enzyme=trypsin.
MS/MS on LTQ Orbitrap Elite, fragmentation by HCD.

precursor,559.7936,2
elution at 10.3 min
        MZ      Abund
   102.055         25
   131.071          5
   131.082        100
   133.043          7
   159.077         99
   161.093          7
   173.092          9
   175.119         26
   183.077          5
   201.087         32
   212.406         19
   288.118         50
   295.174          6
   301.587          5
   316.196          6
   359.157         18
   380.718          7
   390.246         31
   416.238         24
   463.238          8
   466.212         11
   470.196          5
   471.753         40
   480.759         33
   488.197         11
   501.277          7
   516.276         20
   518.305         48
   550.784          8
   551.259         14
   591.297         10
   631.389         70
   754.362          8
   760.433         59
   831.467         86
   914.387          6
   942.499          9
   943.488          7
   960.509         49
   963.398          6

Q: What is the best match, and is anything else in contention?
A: SAEAELQSKR
Confidence in the match: 99%
Runners-up: nothing close

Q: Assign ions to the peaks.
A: 175.119 y1 +R | 390.246 y3 +SK | 518.305 y4 +Q | 631.389 y5 +L | 316.196 y5(2+) | 760.433 y6 +E | 380.718 y6(2+) | 831.467 y7 +A | 416.238 y7(2+) | 960.509 y8 +E | 480.759 y8(2+) | 516.276 y9(2+) +A | 159.077 b2 +SA | 288.118 b3 +E | 359.157 b4 +A | 488.197 b5 +E | 501.277 y4-NH3 | 942.499 y8-H2O | 943.488 y8-NH3 | 471.753 y8-H2O(2+) | 131.082 a2 | 550.784 prec-H2O(2+) | 173.092 int AE-CO | 183.077 int AE-H2O | 201.087 int AE | 102.055 immonium E

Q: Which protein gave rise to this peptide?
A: Plectin (PLEC, Q15149), residues 1710 to 1719.